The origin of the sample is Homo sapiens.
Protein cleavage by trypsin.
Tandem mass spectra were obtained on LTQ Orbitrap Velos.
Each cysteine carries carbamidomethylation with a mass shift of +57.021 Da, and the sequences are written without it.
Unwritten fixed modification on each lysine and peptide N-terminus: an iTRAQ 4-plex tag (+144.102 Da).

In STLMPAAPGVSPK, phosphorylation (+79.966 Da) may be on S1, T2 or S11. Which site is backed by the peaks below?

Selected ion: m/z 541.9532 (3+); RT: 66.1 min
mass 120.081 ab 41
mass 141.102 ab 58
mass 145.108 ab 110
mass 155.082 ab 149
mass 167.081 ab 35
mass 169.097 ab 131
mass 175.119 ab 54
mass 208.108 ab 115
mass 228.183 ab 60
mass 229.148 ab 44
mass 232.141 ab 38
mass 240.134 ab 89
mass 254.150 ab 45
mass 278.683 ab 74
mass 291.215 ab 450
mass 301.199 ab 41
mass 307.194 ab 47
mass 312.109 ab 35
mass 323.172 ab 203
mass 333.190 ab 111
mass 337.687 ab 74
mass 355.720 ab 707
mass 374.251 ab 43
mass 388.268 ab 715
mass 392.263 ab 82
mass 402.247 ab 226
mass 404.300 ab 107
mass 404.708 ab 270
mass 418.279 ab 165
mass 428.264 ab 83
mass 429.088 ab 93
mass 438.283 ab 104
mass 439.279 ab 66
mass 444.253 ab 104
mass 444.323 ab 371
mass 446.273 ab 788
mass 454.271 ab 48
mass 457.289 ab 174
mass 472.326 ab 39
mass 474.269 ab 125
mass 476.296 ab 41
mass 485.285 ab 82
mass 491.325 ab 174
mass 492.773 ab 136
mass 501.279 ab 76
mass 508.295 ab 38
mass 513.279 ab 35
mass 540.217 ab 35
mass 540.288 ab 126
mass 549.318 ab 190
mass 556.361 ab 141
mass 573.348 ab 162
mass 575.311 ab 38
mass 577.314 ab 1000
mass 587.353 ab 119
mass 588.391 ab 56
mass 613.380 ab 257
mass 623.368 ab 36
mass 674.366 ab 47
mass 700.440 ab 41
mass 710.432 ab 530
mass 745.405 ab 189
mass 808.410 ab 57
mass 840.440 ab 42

The evidence from y6++ at 404.708, b3 at 446.273 and b4 at 577.314 fits S11 and not T2. Modification at S11 explains y6++ at 404.708, b3 at 446.273 and b4 at 577.314; modification at S1 does not. The site is S11: STLMPAAPGVS[+79.9663]PK.

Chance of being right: 0.99
Labelled peaks:
* 291.215 = y1
* 388.268 = y2
* 808.410 = y6
* 404.708 = y6++
* 232.141 = b1
* 333.190 = b2
* 446.273 = b3
* 577.314 = b4
* 674.366 = b5
* 745.405 = b6
* 457.289 = y3-H3PO4
* 229.148 = y3-H3PO4++
* 556.361 = y4-H3PO4
* 278.683 = y4-H3PO4++
* 613.380 = y5-H3PO4
* 307.194 = y5-H3PO4++
* 710.432 = y6-H3PO4
* 355.720 = y6-H3PO4++
* 428.264 = b3-H2O
* 418.279 = a3
* 549.318 = a4
* 141.102 = internal-PA-CO
* 155.082 = internal-PG
* 169.097 = internal-PA
* 240.134 = internal-PAA
* 254.150 = internal-PGV
* 145.108 = whole tag